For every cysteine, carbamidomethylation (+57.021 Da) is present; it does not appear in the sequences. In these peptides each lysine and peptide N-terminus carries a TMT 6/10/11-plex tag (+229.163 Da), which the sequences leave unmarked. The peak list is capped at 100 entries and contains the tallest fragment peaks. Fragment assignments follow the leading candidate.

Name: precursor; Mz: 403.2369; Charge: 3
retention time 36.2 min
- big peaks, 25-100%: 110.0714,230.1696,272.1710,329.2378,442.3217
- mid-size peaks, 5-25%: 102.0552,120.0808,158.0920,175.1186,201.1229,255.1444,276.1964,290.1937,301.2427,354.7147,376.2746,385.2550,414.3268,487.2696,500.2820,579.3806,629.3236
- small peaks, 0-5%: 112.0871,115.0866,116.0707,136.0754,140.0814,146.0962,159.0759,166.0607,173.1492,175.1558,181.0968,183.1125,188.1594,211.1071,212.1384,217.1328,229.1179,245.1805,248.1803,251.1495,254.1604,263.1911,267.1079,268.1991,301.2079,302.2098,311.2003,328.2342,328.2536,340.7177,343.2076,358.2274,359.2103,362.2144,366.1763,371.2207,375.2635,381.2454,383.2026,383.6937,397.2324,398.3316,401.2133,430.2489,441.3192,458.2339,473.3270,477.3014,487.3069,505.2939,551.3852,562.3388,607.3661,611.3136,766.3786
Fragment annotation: 102.0552: immonium E | 110.0714: immonium H | 112.0871: immonium R-NH3 | 158.0920: y1-NH3+ | 175.1186: y1+ | 201.1229: EV-CO internal | 211.1071: EV-H2O internal | 229.1179: EV internal | 230.1696: tag ion | 251.1495: LH internal | 254.1604: y2-H2O+ | 255.1444: y2-NH3+ | 267.1079: HE internal | 272.1710: y2+ | 290.1937: b3++ | 301.2427: a1+ | 329.2378: b1+ | 354.7147: b4++ | 366.1763: HEV internal | 383.2026: y3-H2O+ | 383.6937: y6++ | 397.2324: parent-H2O+++ | 401.2133: y3+ | 414.3268: a2+ | 442.3217: b2+ | 500.2820: y4+ | 551.3852: a3+ | 579.3806: b3+ | 611.3136: y5-H2O+ | 629.3236: y5+ | 766.3786: y6+
Proposed sequence: VLHEVEPR, firm, 99%
Mods: only the fixed ones; Calculated mass: 1206.6924 Da; Mass error: -2.9 ppm; Protein match: DNA repair endonuclease XPF (Ercc4, Q9QZD4); Position in protein: 570-577

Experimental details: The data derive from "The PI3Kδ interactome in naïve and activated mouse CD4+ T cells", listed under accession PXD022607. The sample originates from Mus musculus. Sample conditions: material: CD4+ T cell blasts; extract: streptavidin affinity purification; mixed: p110δ-AviTag vs control pull-down, unstimulated vs TCR-stimulated. The protein sample was treated with trypsin for digestion. How were the spectra acquired? On Q Exactive Plus, using HCD.